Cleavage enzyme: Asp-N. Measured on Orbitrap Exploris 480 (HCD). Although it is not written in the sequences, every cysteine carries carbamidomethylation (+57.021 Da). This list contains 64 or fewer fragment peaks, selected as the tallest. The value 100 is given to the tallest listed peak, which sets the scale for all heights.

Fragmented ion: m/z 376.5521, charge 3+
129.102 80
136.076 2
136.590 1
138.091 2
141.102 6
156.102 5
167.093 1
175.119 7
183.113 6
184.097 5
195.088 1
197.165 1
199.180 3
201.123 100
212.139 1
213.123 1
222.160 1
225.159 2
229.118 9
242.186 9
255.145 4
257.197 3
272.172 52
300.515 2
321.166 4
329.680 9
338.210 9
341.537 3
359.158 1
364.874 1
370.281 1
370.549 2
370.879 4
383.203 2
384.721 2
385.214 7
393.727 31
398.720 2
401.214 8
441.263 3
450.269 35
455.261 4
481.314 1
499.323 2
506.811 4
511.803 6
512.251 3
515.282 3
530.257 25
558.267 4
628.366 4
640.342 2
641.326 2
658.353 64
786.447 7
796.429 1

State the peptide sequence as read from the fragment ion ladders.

For precursor m/z 376.5521 and charge 3+: neutral mass 1126.634 Da.

We read the y series from the C-terminus, starting from water plus a proton (19.018):
y1 175.119: +156.101 = R
y2 272.172: +97.053 = P
y3 401.214: +129.042 = E
y4 530.257: +129.043 = E
y5 658.353: +128.096 = K
y6 786.447: +128.094 = K
Delta mass, final y ion to intact peptide (MH+): 341.19 = an unassigned stretch

What the steps support is {341.19}KKEEPR; they leave the rest open.

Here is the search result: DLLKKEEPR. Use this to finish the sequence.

DLL accounts for the 341.19 gap (calc. 341.195).
Its calculated mass is 1126.635 Da, and the precursor gives 1126.634.

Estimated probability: 0.99
Identified fragments:
175.12,y1
272.17,y2
136.59,y2++
401.21,y3
530.26,y4
658.35,y5
329.68,y5++
786.45,y6
393.73,y6++
450.27,y7++
300.52,y7+++
506.81,y8++
338.21,y8+++
229.12,b2
255.15,y2-NH3
383.20,y3-H2O
512.25,y4-H2O
640.34,y5-H2O
641.33,y5-NH3
321.17,y5-NH3++
384.72,y6-H2O++
385.21,y6-NH3++
441.26,y7-H2O++
201.12,a2
370.55,precursor-H2O+++
370.88,precursor-NH3+++
242.19,LK internal
257.20,KK internal
370.28,LKK internal
499.32,LKKE internal
515.28,KKEE internal